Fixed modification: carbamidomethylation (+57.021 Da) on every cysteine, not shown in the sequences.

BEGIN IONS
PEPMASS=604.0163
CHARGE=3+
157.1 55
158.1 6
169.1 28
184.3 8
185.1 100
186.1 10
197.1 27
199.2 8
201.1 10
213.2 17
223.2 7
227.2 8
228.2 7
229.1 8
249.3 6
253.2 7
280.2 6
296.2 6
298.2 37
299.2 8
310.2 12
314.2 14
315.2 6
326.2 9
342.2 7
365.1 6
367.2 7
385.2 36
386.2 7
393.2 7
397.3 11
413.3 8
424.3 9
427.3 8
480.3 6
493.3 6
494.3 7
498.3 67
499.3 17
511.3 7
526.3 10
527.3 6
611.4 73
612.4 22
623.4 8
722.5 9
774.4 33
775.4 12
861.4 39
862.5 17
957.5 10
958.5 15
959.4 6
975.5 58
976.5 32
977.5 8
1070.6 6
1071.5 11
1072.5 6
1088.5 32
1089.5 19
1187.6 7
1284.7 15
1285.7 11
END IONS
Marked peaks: 157.1 a(2); 185.1 y(1) or b(2); 199.2 b(4)^2; 280.2 b(3)-18; 296.2 y(2)-18; 298.2 b(3); 314.2 y(2); 367.2 y(3)-18; 385.2 y(3); 386.2 y(3) 13C; 397.3 b(4); 480.3 y(4)-18; 498.3 y(4); 499.3 y(4) 13C; 526.3 b(5); 611.4 y(5); 612.4 y(5) 13C; 623.4 b(6); 722.5 b(7); 774.4 y(6); 775.4 y(6) 13C; 861.4 y(7); 862.5 y(7) 13C; 957.5 y(8)-18; 958.5 y(8)-17; 959.4 y(8)-17 13C; 975.5 y(8); 976.5 y(8) 13C; 1070.6 y(9)-18; 1071.5 y(9)-17; 1072.5 y(9)-17 13C; 1088.5 y(9); 1089.5 y(9) 13C; 1187.6 y(10); 1284.7 y(11); 1285.7 y(11) 13C
ID: ALLVEPVINSYLLAER(+10)
Probability correct: 99%
Precursor mass error: -0.3 ppm
Cleavages seen: 12 of 15
Taxon: Homo sapiens
Neutral mass: 1809.027 Da

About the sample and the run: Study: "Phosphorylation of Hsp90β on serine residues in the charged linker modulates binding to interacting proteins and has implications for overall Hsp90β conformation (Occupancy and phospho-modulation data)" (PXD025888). Source organism: Homo sapiens. The mass spectrometer used for acquisition was Orbitrap Fusion. Fragment masses are of low resolution, good to about 0.5 m/z.